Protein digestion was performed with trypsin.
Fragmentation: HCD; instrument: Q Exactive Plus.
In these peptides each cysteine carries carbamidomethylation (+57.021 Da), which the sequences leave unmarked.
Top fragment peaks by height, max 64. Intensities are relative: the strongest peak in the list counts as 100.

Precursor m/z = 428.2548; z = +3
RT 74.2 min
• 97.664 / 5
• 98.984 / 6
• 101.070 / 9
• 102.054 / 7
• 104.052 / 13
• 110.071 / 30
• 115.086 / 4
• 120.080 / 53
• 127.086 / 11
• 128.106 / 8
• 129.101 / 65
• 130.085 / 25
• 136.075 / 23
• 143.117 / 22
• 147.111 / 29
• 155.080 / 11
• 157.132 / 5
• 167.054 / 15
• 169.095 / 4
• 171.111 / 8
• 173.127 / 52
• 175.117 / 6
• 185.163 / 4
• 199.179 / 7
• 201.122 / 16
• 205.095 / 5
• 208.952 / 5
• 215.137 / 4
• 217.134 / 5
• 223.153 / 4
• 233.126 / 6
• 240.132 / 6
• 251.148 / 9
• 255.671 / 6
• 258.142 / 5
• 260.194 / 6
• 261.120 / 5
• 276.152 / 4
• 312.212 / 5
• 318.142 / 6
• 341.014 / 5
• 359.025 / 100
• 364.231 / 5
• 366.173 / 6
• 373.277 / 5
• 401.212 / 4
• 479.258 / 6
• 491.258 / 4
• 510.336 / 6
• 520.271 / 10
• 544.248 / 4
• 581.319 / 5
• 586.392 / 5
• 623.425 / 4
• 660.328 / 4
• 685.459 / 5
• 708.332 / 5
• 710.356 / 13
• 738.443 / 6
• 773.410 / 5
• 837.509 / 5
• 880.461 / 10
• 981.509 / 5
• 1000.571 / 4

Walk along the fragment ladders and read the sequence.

The neutral mass of the precursor (m/z 428.2548, 3+) is 1281.743 Da.

y series, read from the C-terminus, starting from water plus a proton (19.018):
y1 147.111: +128.093 = K
y2 260.194: +113.083 = L/I
y3 373.277: +113.083 = L/I
y4 510.336: +137.059 = H
y6 738.443: +228.107 = possibly D + L/I, or E + V, or M + P (order not shown)
y7 837.509: +99.066 = V
y8 1000.571: +163.062 = Y
Taking the last y ion from MH+ leaves 282.18 = an unassigned stretch

We read the b series from the N-terminus, starting from a proton (1.007):
b? 660.328: +659.321 = an unassigned stretch
b? 773.410: +113.082 = L/I

b 660.328 plus y 738.443 differs from the neutral mass plus two protons by 115.01 = D

From these steps alone: {282.18}YVDLHLLK. Any L could be I.

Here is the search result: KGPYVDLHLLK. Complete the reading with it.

Gap 282.18 -> KGP (282.169)
Calculated mass 1281.745 Da; observed 1281.743 Da.

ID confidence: 99%
Peak assignments: 147.111 = y1+; 260.194 = y2+; 373.277 = y3+; 510.336 = y4+; 255.671 = y4++; 312.212 = y5++; 738.443 = y6+; 837.509 = y7+; 1000.571 = y8+; 660.328 = b6+; 773.410 = b7+; 129.101 = y1-H2O+; 130.085 = y1-NH3+; 169.095 = b2-NH3+; 318.142 = GPY internal; 364.231 = LHL internal; 366.173 = DLH internal; 479.258 = DLHL internal; 110.071 = immonium H; 136.075 = immonium Y